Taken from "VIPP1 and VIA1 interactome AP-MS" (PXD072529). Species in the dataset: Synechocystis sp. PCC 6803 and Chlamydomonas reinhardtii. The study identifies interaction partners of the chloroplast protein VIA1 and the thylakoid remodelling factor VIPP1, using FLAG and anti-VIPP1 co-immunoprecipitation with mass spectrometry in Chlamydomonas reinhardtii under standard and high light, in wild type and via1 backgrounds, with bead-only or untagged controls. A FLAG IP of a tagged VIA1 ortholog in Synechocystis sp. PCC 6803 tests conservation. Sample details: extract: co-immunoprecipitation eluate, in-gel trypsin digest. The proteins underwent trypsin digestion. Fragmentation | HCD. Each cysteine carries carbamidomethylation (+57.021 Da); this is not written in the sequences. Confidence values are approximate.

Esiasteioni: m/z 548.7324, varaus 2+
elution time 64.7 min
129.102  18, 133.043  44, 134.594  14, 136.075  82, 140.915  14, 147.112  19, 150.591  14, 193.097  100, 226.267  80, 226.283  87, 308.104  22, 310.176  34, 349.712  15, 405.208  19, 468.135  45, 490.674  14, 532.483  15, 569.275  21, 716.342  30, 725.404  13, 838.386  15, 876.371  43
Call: GYCFCVYK [0.99]
PTMs: only the fixed ones; Calculated mass: 1095.4518 Da; Backbone bonds with an ion: 5 of 7; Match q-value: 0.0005; From protein: RRM domain-containing protein (CHLRE_03g169150v5, A0A2K3DWY6); Precursor neutral mass: 1095.450 Da; Stretches of unproven order: G1-Y2, C5-V6
Peaks accounted for: [(129.10, "y1-H2O"), (133.04, "imm(C(cam))"), (136.08, "imm(Y)"), (147.11, "y1"), (193.10, "a2"), (308.10, "internal-CF"), (310.18, "y2"), (468.14, "internal-CFC"), (569.28, "y4"), (716.34, "y5"), (876.37, "y6")]